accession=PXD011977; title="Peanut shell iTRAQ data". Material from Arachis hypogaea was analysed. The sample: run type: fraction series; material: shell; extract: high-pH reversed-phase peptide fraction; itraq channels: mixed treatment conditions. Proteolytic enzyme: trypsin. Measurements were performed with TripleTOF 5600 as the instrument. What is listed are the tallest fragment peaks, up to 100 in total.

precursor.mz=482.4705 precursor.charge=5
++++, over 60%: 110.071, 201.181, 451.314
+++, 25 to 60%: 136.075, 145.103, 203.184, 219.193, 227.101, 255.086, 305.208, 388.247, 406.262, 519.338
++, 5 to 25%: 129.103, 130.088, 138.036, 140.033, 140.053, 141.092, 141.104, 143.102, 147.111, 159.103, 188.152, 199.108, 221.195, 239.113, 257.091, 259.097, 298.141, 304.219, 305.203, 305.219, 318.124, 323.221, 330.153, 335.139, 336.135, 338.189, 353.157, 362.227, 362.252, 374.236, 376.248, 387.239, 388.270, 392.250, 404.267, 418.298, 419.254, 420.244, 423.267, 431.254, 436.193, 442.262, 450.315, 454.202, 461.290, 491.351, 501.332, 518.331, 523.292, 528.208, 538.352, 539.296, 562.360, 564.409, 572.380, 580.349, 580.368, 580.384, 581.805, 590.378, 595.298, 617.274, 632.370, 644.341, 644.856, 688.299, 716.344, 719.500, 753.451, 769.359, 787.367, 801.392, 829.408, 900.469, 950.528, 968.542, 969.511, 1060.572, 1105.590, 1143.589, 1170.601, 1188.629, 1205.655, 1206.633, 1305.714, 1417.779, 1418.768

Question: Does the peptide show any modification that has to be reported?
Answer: Yes. The peptide carries the following: an iTRAQ 8-plex tag on the N-terminus and an iTRAQ 8-plex tag on K16.

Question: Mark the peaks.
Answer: 451.314 y1 +K[iTRAQ8plex], 580.368 y2 +E, 406.262 b1 +[iTRAQ8plex]-T, 519.338 b2 +I, 590.378 b3 +A, 753.451 b4 +Y, 968.542 b6 +TN, 1105.590 b7 +H, 1206.633 b8 +T, 1305.714 b9 +V, 1418.768 b10 +L, 562.360 y2-H2O, 374.236 y4-NH3 2+, 501.332 b2-H2O, 572.380 b3-H2O, 950.528 b6-H2O, 1188.629 b8-H2O, 644.856 b9-NH3 2+, 491.351 a2, 298.141 int. PEA, 353.157 int. TNH, 454.202 int. TNHT, 110.071 Imm-H, 136.075 Imm-Y

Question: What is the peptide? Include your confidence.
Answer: [iTRAQ8plex]-TIAYTNHTVLPEALEK[iTRAQ8plex]
Certainty: near certain

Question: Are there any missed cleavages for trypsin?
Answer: It has none.

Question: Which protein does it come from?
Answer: Alpha-1,4 glucan phosphorylase (Ahy_B01g051884, A0A445AN05), residues 382 to 397 (shared; other genes: 1).